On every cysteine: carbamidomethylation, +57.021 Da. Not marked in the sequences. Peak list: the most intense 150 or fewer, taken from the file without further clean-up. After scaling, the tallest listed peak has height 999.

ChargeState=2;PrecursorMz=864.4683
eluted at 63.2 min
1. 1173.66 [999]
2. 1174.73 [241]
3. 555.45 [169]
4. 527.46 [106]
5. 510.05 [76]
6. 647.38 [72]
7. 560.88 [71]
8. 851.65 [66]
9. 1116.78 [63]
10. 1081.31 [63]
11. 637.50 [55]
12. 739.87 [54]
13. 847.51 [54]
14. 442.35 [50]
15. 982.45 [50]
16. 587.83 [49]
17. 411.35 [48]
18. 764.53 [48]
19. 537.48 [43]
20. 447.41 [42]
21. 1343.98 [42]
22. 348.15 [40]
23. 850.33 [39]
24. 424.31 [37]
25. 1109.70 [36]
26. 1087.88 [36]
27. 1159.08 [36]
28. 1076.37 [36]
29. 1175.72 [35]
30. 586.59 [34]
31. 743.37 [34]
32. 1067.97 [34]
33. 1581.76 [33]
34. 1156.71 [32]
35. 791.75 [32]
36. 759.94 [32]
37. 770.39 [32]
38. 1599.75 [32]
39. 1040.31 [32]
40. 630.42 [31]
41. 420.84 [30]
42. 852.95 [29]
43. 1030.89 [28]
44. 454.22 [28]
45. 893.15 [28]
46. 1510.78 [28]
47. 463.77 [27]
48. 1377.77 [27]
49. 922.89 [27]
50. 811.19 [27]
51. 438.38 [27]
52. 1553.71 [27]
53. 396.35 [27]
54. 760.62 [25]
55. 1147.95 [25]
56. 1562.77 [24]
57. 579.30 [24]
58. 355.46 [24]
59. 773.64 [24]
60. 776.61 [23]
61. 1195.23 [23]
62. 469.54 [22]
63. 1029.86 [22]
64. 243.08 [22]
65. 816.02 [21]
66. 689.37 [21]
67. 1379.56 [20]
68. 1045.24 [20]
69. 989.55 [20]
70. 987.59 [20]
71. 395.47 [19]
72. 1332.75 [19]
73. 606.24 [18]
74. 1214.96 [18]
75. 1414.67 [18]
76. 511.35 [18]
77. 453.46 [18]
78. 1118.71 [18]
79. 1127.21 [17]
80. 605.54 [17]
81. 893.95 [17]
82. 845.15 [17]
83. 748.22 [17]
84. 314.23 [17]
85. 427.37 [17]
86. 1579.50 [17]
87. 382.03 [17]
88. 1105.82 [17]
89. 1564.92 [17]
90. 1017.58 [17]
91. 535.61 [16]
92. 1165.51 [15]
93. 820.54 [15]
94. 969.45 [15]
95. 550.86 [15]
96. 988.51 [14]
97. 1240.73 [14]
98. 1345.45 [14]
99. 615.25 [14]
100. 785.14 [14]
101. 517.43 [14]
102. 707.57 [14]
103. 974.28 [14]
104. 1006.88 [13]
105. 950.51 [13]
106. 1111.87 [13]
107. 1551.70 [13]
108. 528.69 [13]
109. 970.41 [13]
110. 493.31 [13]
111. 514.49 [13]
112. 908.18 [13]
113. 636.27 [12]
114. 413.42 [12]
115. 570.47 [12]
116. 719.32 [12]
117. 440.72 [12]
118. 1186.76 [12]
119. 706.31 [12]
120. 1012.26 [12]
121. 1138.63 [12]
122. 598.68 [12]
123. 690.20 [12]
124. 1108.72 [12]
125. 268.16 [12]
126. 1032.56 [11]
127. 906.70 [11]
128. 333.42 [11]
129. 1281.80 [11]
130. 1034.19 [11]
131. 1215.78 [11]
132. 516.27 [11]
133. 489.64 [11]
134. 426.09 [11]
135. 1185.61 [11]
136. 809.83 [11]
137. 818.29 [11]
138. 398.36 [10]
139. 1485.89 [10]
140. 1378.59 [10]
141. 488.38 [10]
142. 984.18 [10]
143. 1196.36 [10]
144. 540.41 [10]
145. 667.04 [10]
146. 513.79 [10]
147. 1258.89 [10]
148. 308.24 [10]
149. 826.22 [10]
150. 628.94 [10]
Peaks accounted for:
m/z 348.15: y3
m/z 424.31: b5-H2O
m/z 438.38: y8^2+
m/z 442.35: b5
m/z 447.41: y4
m/z 527.46: a6
m/z 537.48: b6-H2O
m/z 555.45: b6
m/z 630.42: y6-NH3
m/z 647.38: y6
m/z 760.62: y7
m/z 989.55: y9
m/z 1156.71: y11-NH3
m/z 1173.66: y11
m/z 1174.73: y11 iso1
Best match: LEAAGIPSNDISIVSNK, probability 99%
Calculated monoisotopic mass: 1726.9101 Da
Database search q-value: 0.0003

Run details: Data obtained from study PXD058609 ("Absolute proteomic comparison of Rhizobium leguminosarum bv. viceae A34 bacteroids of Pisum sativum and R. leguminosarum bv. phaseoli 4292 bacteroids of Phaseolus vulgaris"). Sample details: material: root nodule bacteroids. enzyme=trypsin. Fragmentation by CID; spectra measured on LTQ Orbitrap. Fragment masses are of low resolution, good to about 0.5 m/z.